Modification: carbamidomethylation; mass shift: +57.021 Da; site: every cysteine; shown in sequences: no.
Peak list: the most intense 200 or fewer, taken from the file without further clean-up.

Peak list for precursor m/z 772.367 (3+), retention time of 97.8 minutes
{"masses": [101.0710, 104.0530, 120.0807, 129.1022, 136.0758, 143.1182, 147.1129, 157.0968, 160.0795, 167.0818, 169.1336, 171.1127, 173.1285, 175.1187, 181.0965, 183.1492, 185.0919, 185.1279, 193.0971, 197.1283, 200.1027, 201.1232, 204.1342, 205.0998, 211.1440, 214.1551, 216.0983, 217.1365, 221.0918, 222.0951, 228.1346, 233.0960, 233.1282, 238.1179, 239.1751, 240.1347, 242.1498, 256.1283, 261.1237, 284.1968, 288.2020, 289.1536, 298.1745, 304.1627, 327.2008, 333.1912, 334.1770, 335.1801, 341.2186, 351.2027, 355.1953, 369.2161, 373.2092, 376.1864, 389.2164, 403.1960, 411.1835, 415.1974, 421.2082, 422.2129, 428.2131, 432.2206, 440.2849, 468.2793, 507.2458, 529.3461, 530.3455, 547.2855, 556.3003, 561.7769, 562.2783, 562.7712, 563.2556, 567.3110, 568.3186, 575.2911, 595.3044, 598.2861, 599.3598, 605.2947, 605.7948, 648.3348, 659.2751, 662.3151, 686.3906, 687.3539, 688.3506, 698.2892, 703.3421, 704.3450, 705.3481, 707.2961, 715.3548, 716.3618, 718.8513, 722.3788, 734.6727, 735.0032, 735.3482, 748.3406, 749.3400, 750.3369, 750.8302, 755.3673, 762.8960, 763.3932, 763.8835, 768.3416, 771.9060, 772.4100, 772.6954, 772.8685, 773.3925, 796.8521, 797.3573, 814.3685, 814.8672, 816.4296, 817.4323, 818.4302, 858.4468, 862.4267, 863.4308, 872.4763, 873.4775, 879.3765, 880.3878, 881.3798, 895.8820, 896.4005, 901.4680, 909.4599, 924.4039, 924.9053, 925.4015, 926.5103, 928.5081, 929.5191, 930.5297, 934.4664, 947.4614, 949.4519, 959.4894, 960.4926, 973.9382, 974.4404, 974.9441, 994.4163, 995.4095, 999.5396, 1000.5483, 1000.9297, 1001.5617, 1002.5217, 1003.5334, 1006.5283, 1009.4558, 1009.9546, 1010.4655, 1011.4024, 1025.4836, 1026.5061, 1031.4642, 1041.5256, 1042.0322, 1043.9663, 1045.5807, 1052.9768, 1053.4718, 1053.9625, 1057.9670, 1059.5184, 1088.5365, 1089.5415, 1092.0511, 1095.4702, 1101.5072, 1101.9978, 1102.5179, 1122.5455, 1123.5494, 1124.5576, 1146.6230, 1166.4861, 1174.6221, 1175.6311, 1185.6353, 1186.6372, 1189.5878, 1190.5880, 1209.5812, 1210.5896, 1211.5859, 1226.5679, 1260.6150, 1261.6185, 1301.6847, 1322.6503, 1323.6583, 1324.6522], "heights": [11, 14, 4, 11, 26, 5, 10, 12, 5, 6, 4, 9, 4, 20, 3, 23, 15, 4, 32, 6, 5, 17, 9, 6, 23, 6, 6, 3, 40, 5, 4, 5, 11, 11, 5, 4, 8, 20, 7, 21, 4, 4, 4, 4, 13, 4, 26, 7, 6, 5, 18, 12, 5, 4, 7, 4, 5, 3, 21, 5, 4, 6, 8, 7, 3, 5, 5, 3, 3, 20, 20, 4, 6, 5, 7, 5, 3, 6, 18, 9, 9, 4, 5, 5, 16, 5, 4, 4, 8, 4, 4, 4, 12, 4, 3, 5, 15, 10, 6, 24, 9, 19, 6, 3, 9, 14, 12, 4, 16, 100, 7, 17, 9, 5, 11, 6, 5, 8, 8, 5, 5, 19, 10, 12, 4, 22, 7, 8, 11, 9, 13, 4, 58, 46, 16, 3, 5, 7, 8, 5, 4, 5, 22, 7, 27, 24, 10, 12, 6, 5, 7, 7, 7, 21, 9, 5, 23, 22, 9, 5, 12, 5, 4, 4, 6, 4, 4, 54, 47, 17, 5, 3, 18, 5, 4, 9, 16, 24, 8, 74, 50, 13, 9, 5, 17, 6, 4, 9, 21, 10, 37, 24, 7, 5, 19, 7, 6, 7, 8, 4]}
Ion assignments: none
Match: unknown

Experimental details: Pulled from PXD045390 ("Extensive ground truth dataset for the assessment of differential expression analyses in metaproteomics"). The proteins underwent trypsin digestion. Tandem mass spectra were obtained on Orbitrap Exploris 480 by means of HCD fragmentation.